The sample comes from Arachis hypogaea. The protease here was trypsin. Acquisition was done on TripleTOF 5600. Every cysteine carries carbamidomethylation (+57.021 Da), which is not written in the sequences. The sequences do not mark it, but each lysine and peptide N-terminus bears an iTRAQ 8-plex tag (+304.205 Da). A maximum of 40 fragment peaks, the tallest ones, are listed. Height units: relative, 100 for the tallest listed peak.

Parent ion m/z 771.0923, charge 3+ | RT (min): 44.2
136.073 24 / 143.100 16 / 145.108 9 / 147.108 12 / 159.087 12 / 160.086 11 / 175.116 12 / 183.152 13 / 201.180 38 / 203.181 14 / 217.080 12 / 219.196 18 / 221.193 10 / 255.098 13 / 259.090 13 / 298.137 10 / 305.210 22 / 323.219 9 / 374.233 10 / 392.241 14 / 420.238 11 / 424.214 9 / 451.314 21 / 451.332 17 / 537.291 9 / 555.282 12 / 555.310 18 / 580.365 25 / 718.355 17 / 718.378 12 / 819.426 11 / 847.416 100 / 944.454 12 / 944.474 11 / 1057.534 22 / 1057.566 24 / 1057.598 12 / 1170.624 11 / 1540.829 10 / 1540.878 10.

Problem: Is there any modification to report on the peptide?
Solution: No, nothing to report.

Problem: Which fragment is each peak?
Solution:
- 451.31: y1 +K
- 580.37: y2 +E
- 392.24: b1 +S
- 555.31: b2 +Y
- 718.38: b3 +Y
- 847.42: b4 +E
- 944.47: b5 +P
- 1057.57: b6 +I
- 1170.62: b7 +L
- 537.29: b2-H2O
- 819.43: a4
- 136.07: imm. Y

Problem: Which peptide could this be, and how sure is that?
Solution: SYYEPILVTDFVEK
Reliability: almost certain, 99%

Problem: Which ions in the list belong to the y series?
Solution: y1 and y2.